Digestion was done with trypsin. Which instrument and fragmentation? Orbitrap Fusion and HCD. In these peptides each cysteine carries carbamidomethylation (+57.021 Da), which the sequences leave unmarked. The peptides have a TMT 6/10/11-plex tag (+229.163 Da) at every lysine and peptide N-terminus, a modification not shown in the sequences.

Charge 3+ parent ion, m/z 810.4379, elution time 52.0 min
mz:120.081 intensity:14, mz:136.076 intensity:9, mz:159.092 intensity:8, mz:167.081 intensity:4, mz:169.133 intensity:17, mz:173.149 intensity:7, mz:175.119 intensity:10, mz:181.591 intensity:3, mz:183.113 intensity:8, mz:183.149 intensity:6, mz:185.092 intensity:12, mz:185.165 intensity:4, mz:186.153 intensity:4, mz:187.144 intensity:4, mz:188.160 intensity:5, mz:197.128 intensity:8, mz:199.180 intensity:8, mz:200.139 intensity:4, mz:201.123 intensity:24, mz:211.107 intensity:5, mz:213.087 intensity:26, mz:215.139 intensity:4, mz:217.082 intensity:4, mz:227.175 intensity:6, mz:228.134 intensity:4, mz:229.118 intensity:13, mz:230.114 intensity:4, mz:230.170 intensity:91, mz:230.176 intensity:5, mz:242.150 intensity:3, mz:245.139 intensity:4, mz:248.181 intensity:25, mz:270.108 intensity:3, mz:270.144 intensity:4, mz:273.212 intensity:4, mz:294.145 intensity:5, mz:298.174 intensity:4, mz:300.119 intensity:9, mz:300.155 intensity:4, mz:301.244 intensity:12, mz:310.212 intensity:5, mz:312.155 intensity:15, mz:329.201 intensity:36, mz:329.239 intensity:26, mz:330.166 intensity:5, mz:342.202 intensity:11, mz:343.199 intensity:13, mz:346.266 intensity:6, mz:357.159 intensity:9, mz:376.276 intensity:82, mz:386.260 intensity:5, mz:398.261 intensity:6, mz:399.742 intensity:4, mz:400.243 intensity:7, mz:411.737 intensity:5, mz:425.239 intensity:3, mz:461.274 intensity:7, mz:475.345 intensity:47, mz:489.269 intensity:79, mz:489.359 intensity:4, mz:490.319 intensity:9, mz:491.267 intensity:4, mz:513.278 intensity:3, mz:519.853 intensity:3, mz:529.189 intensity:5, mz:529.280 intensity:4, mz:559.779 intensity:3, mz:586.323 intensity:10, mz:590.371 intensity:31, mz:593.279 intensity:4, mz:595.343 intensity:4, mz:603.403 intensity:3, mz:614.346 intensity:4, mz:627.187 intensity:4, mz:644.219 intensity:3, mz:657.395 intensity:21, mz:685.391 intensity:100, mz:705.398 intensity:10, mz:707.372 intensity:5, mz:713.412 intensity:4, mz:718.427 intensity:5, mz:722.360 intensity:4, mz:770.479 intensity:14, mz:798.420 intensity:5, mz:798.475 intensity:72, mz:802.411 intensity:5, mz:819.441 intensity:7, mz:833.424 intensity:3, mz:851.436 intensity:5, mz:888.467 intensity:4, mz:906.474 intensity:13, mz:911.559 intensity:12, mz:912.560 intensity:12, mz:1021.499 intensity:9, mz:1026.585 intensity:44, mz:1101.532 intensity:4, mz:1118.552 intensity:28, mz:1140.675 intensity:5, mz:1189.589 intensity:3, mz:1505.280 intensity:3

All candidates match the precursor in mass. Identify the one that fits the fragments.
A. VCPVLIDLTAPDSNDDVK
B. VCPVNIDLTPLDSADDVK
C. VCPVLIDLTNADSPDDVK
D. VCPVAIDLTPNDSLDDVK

VCPVLIDLTAPDSNDDVK, option A. Match counts for b and y ions: 17 for A, 8 for B, 12 for C and 8 for D.

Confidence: confident, 99%
Interpreted peaks: 169.13 (internal PV-CO) | 185.09 (internal PD-CO) | 187.14 (internal LT-CO) | 197.13 (internal PV) | 199.18 (internal LI-CO) | 201.12 (internal ID-CO) | 213.09 (internal PD) | 215.14 (internal LT) | 227.18 (internal LI) | 229.12 (internal ID) | 230.17 (tag ion) | 270.14 (internal TAP) | 300.12 (internal PDS) | 301.24 (a1) | 310.21 (internal PVL) | 312.16 (internal DLT-H2O) | 329.24 (b1) | 330.17 (internal DLT) | 342.20 (internal LID) | 357.16 (internal CPV) | 376.28 (y1) | 461.27 (a2) | 475.35 (y2) | 489.27 (b2) | 529.19 (internal PDSND) | 559.78 (y8++) | 586.32 (b3) | 590.37 (y3) | 644.22 (internal PDSNDD) | 657.40 (a4) | 685.39 (b4) | 705.40 (y4) | 770.48 (a5) | 798.48 (b5) | 802.41 (y5-NH3) | 819.44 (y5) | 888.47 (y6-H2O) | 906.47 (y6) | 911.56 (b6) | 912.56 (b6 M+1) | 1021.50 (y7) | 1026.59 (b7) | 1101.53 (y8-NH3) | 1118.55 (y8) | 1189.59 (y9)